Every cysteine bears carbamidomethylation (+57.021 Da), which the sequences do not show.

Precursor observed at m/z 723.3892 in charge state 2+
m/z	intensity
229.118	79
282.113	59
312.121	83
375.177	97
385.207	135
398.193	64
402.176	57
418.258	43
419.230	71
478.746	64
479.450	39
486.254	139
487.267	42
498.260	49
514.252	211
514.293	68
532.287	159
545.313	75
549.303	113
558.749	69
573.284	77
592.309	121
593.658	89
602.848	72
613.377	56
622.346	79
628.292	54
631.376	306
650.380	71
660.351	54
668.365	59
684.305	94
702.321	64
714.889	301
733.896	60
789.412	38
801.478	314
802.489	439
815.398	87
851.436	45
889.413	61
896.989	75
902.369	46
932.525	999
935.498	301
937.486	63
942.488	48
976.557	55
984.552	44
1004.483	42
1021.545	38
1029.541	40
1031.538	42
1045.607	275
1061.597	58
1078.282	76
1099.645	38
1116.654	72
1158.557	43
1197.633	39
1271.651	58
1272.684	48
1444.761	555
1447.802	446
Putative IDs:
1. EAEAIMGLK[hydroxyisobutyryl]ELR (0.80)
Fragment matches:
932.525 → y7
801.478 → y6
631.376 → y4
1045.607 → y8
514.252 → b5
486.254 → a5
385.207 → internal AEAI
684.305 → b7-H2O
815.398 → b8
312.121 → b3-H2O
1116.654 → y9
514.293 → y8-H2O++
702.321 → b7
1271.651 → b11
613.377 → y4-H2O
1158.557 → b10
1029.541 → b9

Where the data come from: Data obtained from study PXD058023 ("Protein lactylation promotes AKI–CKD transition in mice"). The sample was prepared from Mus musculus. Sample details: material: kidney. Digestion protease: trypsin. For these measurements the instrument was timsTOF Pro. Where isotope peaks gave a fragment's charge, it was converted to its singly charged m/z.